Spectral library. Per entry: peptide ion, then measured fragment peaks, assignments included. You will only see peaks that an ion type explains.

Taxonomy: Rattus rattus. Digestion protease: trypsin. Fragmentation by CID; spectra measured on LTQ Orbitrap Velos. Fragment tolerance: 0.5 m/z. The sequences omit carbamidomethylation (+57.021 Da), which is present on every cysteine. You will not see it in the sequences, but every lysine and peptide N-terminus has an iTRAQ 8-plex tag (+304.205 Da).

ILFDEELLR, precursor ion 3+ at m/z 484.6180
175.10:13% y1;
288.26:24% y2;
387.90:15% y6^2;
397.33:6% b4^2;
401.42:24% y3;
418.37:70% b1;
419.28:7% b1 13C;
452.46:11% y7-H2O^2;
461.29:6% y7^2;
517.87:30% y8^2;
526.40:8% b6^2;
530.32:44% y4;
531.37:100% b2;
532.37:12% b2 13C;
582.96:21% b7^2;
639.62:17% b8^2;
659.41:31% y5;
678.50:22% b3;
756.52:4% y6-H2O;
774.47:31% y6;
793.56:9% b4;
921.53:13% y7;
1051.70:11% b6;
1164.65:4% b7
Estimated confidence: 99%

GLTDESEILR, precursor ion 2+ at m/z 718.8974
362.32:33% b1;
401.38:21% y3;
447.40:18% a2;
475.37:23% b2;
617.44:42% y5;
618.45:10% y5 13C;
691.48:80% b4;
692.52:19% b4 13C;
728.50:17% y6-H2O;
746.48:100% y6;
747.51:31% y6 13C;
820.55:26% b5;
861.50:22% y7;
862.52:10% y7 13C;
962.56:49% y8;
963.58:21% y8 13C;
1036.59:30% b7;
1037.55:13% b7 13C;
1075.65:23% y9;
1076.63:12% y9 13C;
1149.64:20% b8;
1262.72:11% b9
Estimated confidence: 99%

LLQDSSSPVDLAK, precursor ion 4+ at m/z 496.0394
261.74:5% y2^2;
318.21:5% y3^2;
330.37:12% b3^2;
418.40:36% b1;
451.41:100% y1;
452.39:15% y1 13C;
509.50:10% b7-H2O^2;
517.51:10% y7^2;
522.30:45% y2;
523.38:6% y2 13C;
531.39:27% b2;
532.43:7% b2 13C;
560.86:9% y8^2;
604.55:7% y9^2;
659.46:8% b3;
662.08:34% y10^2;
665.11:15% b10-H2O^2;
674.05:25% b10^2;
721.63:9% b11-H2O^2;
725.91:6% y11^2;
730.67:16% b11^2;
750.51:9% y4
Estimated confidence: 99%

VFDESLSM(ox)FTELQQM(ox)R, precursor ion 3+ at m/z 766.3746
322.37:14% y2;
404.47:24% b1;
450.37:55% y3;
451.38:19% y3 13C;
551.46:19% b2;
578.32:100% y4;
579.30:31% y4 13C;
606.34:28% b8-H2O^2;
651.95:15% y10^2;
688.76:17% b9^2;
691.26:80% y5;
692.29:27% y5 13C;
739.22:29% b10^2;
795.35:63% b4;
820.20:50% y6;
821.36:23% y6 13C;
851.48:20% b12-H2O^2;
860.45:39% b12^2;
882.21:17% b5;
921.20:40% y7;
922.21:18% y7 13C;
1062.34:30% b15^2;
1376.67:15% b9
Estimated confidence: 99%

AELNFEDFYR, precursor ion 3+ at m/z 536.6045
175.11:6% y1;
309.77:7% b3^2;
338.28:15% y2;
366.79:11% b4^2;
376.42:18% b1;
438.79:31% y6^2;
440.33:53% b5^2;
485.29:23% y3;
487.13:18% y7-H2O^2 or y7-NH3^2;
495.99:42% y7^2;
505.12:91% b6^2;
552.30:9% y8^2;
562.32:6% b7^2;
600.30:100% y4;
601.37:6% y4 13C;
618.38:42% b3;
711.40:6% y5-H2O;
717.36:7% b9^2;
729.39:88% y5;
730.41:7% y5 13C;
732.47:53% b4;
876.47:31% y6;
879.57:10% b5;
990.46:9% y7;
1123.59:7% b7
Estimated confidence: 99%